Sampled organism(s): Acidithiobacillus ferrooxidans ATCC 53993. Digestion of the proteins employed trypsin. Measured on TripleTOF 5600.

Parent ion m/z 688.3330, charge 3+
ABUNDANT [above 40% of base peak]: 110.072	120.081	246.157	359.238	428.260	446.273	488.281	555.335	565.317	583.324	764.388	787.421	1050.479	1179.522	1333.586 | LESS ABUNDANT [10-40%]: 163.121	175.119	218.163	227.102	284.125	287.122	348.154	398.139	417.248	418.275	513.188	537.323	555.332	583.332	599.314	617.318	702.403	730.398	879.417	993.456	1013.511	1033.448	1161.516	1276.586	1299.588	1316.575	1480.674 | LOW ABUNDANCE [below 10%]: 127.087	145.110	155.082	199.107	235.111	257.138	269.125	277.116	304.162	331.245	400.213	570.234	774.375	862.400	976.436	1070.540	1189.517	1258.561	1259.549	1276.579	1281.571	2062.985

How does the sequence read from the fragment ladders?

A precursor at m/z 688.3330 with charge 3+ means a neutral mass of 2061.977 Da.

The y series goes from the C-terminus, and its starting value is water plus a proton (19.018):
y1 175.119: +156.101 = R
y2 304.162: +129.043 = E
y3 417.248: +113.086 = L/I
y4 488.281: +71.033 = A
y5 617.318: +129.037 = E
y6 764.388: +147.070 = F
y7 879.417: +115.029 = D
y8 993.456: +114.039 = N
y9 1050.479: +57.023 = G
y10 1179.522: +129.043 = E
y11 1276.579: +97.057 = P
y12 1333.586: +57.007 = G
y13 1480.674: +147.088 = F
Mass difference, last y ion to MH+: 582.31 = an unread stretch

b ions, from the N-terminus, starting at a proton (1.007):
b1 246.157: +245.150 = T with the terminal +144.10
b2 359.238: +113.081 = L/I
b3 446.273: +87.035 = S
b4 583.332: +137.059 = H
b5 730.398: +147.066 = F
b6 787.421: +57.023 = G
b8 1013.511: +226.090 = a gap consistent with E + P
b9 1070.540: +57.029 = G

The match is (+144.10)-TISHFGPEGNDFEALER (calculated mass 2061.988 Da). Note that the steps do not separate L from I.

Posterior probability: 0.99
Identified fragments: 110.072 (imm H), 120.081 (imm F), 127.087 (internal GP-CO), 145.110 (tag ion), 155.082 (internal GP), 175.119 (y1), 199.107 (internal PE-CO), 218.163 (a1), 227.102 (internal PE), 246.157 (b1), 277.116 (internal FE), 284.125 (internal GPE), 304.162 (y2), 331.245 (a2), 348.154 (internal FEA), 359.238 (b2), 400.213 (y3-NH3), 417.248 (y3), 418.275 (a3), 428.260 (b3-H2O), 446.273 (b3), 488.281 (y4), 555.335 (a4), 565.317 (b4-H2O), 583.332 (b4), 599.314 (y5-H2O), 617.318 (y5), 702.403 (a5), 730.398 (b5), 764.388 (y6), 787.421 (b6), 862.400 (y7-NH3), 879.417 (y7), 976.436 (y8-NH3), 993.456 (y8), 1013.511 (b8), 1033.448 (y9-NH3), 1050.479 (y9), 1070.540 (b9), 1161.516 (y10-H2O), 1179.522 (y10), 1258.561 (y11-H2O), 1259.549 (y11-NH3), 1276.579 (y11), 1299.588 (b11), 1316.575 (y12-NH3), 1333.586 (y12), 1480.674 (y13), 2062.985 (prec)